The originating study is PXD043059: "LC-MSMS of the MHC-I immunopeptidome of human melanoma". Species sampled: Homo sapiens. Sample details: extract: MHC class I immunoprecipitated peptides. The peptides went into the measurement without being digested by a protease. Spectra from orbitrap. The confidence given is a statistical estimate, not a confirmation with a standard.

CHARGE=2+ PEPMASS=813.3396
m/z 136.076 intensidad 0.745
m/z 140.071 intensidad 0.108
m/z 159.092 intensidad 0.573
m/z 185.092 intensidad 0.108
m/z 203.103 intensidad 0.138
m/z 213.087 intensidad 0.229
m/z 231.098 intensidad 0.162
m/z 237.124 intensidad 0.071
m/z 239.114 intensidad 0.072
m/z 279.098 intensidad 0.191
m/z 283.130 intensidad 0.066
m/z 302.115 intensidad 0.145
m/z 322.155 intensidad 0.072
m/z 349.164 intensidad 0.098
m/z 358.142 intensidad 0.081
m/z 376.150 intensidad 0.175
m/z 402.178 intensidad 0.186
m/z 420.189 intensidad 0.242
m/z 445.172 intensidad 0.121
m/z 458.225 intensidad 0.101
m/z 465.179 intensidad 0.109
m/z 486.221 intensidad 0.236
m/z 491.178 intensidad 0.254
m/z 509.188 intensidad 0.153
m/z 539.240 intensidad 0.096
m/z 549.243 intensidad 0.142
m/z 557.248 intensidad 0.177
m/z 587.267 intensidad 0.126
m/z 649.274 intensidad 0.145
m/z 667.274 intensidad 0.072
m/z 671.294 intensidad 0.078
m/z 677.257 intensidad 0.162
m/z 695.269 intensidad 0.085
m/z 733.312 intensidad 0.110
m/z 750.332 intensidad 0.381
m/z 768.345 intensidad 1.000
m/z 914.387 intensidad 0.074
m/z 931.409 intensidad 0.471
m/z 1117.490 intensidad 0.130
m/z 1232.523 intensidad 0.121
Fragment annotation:
768.35,y6
136.08,immonium Y
159.09,immonium W
931.41,y7
750.33,y6-H2O
491.18,b4-H2O
420.19,y3
486.22,int. PNHH
213.09,b2-H2O
279.10,int. YD
402.18,y3-H2O
557.25,y4
376.15,b3-H2O
677.26,b5-H2O
231.10,b2
509.19,b4
302.12,int. DW
203.10,a2
1117.49,y8
587.27,int. PNHHT
1232.52,y9
465.18,int. YDW
349.16,int. PNH
539.24,y4-H2O
695.27,b5
671.29,y5
914.39,y7-NH3
239.11,int. HT
667.27,a5
283.13,y2
First choice: ETYDWYPNHHTY (99%)
Modified residues: none | Chemical formula: C76H92N18O23 | Monoisotopic mass: 1624.6583 Da | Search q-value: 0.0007 | Source protein: Small ribosomal subunit protein mS33 (MRPS33, Q9Y291) | Protein positions: 47-58 | Species: Homo sapiens | Observed mass: 1624.665 Da